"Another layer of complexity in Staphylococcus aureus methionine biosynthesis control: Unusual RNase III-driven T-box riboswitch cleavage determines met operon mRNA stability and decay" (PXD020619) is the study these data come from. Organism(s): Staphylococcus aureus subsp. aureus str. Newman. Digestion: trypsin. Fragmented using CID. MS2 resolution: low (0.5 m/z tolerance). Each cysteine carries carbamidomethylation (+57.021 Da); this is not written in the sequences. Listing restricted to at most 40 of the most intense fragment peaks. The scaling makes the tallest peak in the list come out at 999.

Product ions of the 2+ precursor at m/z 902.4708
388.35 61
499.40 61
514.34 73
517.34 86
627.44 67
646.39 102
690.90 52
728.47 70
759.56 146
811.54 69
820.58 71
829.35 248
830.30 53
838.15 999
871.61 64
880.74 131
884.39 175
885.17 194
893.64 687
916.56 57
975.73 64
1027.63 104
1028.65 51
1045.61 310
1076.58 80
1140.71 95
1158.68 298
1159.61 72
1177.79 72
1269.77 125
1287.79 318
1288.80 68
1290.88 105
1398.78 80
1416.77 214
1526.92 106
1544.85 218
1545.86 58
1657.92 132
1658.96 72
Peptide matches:
1) EIRDLTTSEIEEQIK [almost certain, 99%]
Formula: C76H130N20O30 | Calculated mass: 1802.9262 Da | Error: +0.5 ppm | Taxon: Staphylococcus aureus
Matched peaks: 388.35: y_3, 499.40: y_4-H2O, 514.34: b_4, 517.34: y_4, 627.44: b_5, 646.39: y_5, 728.47: b_6, 759.56: y_6, 811.54: b_7-H2O, 838.15: y_14^2, 871.61: y_7-NH3, 893.64: p-H2O^2, 916.56: b_8, 975.73: y_8, 1027.63: b_9-H2O, 1045.61: b_9, 1076.58: y_9, 1140.71: b_10-H2O, 1158.68: b_10, 1177.79: y_10, 1269.77: b_11-H2O, 1287.79: b_11, 1288.80: b_11+i, 1290.88: y_11, 1398.78: b_12-H2O, 1416.77: b_12, 1526.92: b_13-H2O, 1544.85: b_13, 1545.86: b_13+i, 1657.92: b_14, 1658.96: b_14+i